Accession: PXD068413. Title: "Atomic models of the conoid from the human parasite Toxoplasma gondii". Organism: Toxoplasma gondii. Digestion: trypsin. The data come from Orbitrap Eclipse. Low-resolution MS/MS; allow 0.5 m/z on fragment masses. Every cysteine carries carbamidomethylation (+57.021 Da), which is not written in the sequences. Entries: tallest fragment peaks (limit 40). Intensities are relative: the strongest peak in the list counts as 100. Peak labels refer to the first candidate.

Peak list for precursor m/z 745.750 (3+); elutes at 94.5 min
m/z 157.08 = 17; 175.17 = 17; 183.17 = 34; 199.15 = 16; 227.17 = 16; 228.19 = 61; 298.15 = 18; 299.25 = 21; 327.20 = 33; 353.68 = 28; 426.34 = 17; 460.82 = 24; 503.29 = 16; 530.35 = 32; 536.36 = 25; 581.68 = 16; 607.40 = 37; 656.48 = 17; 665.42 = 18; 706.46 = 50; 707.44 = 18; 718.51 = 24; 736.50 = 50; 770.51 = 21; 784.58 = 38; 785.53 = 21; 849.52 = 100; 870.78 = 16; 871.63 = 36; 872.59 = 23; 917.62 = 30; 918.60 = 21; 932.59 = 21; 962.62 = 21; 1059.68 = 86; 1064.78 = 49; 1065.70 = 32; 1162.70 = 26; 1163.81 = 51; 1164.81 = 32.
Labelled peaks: 175.17 (y1); 503.29 (y5); 784.58 (y8); 871.63 (y9); 426.34 (b5); 157.08 (y1-H2O or b4++); 785.53 (y8 isotope); 872.59 (y9 isotope)
Best hit: GAPSLTAASLPLADVSPALVAASR
Probability correct: 60%